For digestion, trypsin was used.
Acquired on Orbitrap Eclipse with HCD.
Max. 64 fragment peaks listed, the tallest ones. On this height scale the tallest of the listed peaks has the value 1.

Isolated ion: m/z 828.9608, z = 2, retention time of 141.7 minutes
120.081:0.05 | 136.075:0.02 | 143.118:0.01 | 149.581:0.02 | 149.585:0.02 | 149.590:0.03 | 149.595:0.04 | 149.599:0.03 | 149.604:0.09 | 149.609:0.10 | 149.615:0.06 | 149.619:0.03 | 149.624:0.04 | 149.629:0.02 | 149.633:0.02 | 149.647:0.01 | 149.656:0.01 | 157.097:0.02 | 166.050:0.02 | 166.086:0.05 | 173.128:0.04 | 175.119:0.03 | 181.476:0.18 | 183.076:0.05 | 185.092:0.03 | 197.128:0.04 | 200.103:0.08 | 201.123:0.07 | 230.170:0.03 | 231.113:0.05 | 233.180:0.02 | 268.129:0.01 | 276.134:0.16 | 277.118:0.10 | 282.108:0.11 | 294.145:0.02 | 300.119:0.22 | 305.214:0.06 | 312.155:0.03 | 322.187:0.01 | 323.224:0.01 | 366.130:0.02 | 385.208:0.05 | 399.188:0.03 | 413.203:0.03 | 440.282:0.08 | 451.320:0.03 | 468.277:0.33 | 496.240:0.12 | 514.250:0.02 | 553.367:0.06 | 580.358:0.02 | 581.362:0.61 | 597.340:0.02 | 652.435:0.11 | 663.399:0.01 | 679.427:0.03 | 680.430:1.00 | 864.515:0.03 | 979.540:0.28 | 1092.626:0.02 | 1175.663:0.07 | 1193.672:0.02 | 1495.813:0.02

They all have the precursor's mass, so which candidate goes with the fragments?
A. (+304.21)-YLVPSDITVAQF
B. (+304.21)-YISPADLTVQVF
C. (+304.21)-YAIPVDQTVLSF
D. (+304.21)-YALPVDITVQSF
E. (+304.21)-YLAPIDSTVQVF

Final answer: A, (+304.21)-YLVPSDITVAQF. In terms of matched b and y ions, the counts are 9 for A, 3 for B, 2 for C, 2 for D and 3 for E.

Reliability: 0.99
Annotation: y1 at 166.086, y2 at 294.145, b1 at 468.277, b2 at 581.362, b3 at 680.430, b5 at 864.515, b6 at 979.540, b7 at 1092.626, b8 at 1193.672, y2-H2O at 276.134, y2-NH3 at 277.118, b8-H2O at 1175.663, a1 at 440.282, a2 at 553.367, a3 at 652.435, internal PS-CO at 157.097, internal TV-CO at 173.128, internal PS at 185.092, internal VP at 197.128, internal AQ at 200.103, internal TV at 201.123, internal PSD-H2O at 282.108, internal PSD at 300.119, internal VPSD at 399.188, internal PSDI at 413.203, internal PSDIT at 514.250, imm. F at 120.081, imm. Y at 136.075, tag ion at 305.214